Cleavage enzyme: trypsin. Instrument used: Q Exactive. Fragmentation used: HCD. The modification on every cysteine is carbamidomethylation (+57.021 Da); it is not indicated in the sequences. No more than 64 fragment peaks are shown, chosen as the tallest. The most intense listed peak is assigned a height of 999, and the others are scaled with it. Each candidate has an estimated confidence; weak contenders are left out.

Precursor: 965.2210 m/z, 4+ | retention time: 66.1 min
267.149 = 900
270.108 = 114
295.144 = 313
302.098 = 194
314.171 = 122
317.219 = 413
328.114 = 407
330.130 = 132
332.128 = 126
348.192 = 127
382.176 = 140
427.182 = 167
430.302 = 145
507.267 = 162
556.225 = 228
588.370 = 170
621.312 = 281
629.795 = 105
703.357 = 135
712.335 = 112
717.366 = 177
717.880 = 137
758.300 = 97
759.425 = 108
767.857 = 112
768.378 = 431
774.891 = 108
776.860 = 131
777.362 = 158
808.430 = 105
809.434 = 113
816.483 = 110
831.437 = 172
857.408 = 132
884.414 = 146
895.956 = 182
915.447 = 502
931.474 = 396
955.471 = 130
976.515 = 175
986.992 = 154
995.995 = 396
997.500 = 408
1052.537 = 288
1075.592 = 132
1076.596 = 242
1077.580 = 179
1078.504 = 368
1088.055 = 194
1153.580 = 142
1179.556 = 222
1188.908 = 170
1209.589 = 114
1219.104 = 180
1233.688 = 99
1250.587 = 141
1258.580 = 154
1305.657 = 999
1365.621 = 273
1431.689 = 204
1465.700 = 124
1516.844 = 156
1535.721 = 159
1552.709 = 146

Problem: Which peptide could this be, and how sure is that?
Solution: FFSSEGTKLPDDVEMAIEAELDKPMTCVESALLGK
Conf.: firm, 99%

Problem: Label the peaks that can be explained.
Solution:
- y3, 317.22
- y4, 430.30
- y6, 588.37
- y8, 816.48
- y9, 976.52
- y12, 1305.66
- y14++, 774.89
- y15++, 831.44
- y16++, 895.96
- y17++, 931.47
- y17+++, 621.31
- y18++, 996.00
- y19++, 1052.54
- y20++, 1088.06
- y21++, 1153.58
- b2, 295.14
- b3, 382.18
- b8, 884.41
- b9, 997.50
- b11, 1209.59
- b13++, 712.34
- b14, 1552.71
- b14++, 776.86
- y18-H2O++, 986.99
- b14-H2O++, 767.86
- a2, 267.15
- int(AIE), 314.17
- int(PDD), 328.11
- int(DDV), 330.13
- int(EMA), 332.13
- int(PDDV), 427.18
- int(PDDVE), 556.23
- b14++ iso1, 777.36
Probable second peptide in the scan: TVFTSTYNNAETNDETSADNFAVDATYFFNANFR, charge 4, m/z 965.18; its peaks: b3 348.19, y4 507.27, y6 768.38, y7 915.45, y8 1078.50, y9 1179.56, y11 1365.62, y13 1535.72